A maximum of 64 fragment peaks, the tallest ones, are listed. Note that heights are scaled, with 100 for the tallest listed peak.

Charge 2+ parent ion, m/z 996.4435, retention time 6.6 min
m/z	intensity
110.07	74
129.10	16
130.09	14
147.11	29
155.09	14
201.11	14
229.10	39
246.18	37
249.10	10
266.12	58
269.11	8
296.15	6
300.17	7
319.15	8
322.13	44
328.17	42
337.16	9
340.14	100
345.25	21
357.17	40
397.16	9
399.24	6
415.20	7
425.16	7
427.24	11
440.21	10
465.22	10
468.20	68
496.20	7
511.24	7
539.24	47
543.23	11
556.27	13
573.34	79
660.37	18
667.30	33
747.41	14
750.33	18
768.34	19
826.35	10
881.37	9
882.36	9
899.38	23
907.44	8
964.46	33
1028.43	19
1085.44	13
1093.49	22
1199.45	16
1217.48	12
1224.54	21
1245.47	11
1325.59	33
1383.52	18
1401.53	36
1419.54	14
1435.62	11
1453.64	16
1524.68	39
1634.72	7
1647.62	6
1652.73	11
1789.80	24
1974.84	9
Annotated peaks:
340.14 → b3
573.34 → y5
110.07 → imm H
468.20 → b4
266.12 → internal-HQ
539.24 → b5
322.13 → b3-H2O
328.17 → internal-PMV
229.10 → internal-PM
1524.68 → y14
246.18 → y2
1401.53 → b13-H2O
1325.59 → y12
667.30 → b6
964.46 → y9
147.11 → y1
1789.80 → y16
899.38 → b8
1093.49 → y10
345.25 → y3
1224.54 → y11
768.34 → b7
1028.43 → b9
660.37 → y6
750.33 → b7-H2O
1453.64 → y13
129.10 → y1-H2O
1419.54 → b13
747.41 → y7
201.11 → internal-PM-CO
130.09 → y1-NH3
1085.44 → b10
1217.48 → a11
427.24 → internal-PMVV
1245.47 → b11
543.23 → b10(2+)
1652.73 → y15
465.22 → internal-HQAQ
440.21 → a4
397.16 → internal-MHQ
882.36 → b8-NH3
337.16 → internal-HQA
881.37 → b8-H2O
269.11 → internal-MH
907.44 → y8
1634.72 → y15-H2O
511.24 → a5
415.20 → internal-SPMV
1647.62 → b15
Leading candidate: AMHQAQTMEGC[Carbamidomethyl]SSPMVVK
Estimated confidence: 99%
Mods: carbamidomethylation on C11 | Calculated mass: 1990.8733 Da | Mass error: -0.4 ppm | Backbone bonds with an ion: 15 of 17 | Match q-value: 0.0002 | Stretches of unproven order: A1-M2, P14-M15

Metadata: The protease used was trypsin. Spectrometer: Orbitrap Fusion Lumos.